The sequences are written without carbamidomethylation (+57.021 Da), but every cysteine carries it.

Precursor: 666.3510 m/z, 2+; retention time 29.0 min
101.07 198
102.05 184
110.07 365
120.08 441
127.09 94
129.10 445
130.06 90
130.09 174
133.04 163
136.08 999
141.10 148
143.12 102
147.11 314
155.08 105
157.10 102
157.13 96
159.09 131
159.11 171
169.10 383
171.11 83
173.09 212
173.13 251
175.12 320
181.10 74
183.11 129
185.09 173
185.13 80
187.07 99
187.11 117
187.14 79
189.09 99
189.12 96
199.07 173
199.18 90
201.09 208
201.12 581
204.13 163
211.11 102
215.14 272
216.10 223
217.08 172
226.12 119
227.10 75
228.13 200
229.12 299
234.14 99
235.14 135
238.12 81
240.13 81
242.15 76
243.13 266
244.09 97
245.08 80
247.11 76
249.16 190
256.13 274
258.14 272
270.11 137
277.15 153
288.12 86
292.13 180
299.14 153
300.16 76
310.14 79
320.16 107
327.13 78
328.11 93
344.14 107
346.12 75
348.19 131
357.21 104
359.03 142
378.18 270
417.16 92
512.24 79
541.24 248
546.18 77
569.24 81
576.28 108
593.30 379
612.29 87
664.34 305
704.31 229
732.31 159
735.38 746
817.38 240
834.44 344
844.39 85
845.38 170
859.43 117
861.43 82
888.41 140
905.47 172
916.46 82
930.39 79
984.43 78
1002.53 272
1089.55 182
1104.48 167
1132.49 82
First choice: IESPAVAAPAYSR
Conf.: 0.99
PTMs: none; Molecular formula: C59H94N16O19; Calculated monoisotopic mass: 1330.6881 Da; Share of listed intensity explained: 26%; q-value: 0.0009; Protein match: Heat shock protein beta-1 (HSPB1, P04792); Protein positions: 63-75; Species: Homo sapiens; Observed mass: 1330.687 Da
Marked peaks:
175.12,y1
593.30,y5
664.34,y6
735.38,y7
834.44,y8
1002.53,y10
243.13,b2
576.28,y5-NH3
215.14,a2
238.12,SPA-H2O internal
240.13,AAP internal
242.15,AVA internal
256.13,SPA internal
102.05,immonium E
136.08,immonium Y

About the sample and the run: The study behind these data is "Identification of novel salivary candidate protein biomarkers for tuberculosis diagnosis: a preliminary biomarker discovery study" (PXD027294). organism=Homo sapiens. Proteolysis: trypsin. Acquisition: HCD on Q Exactive.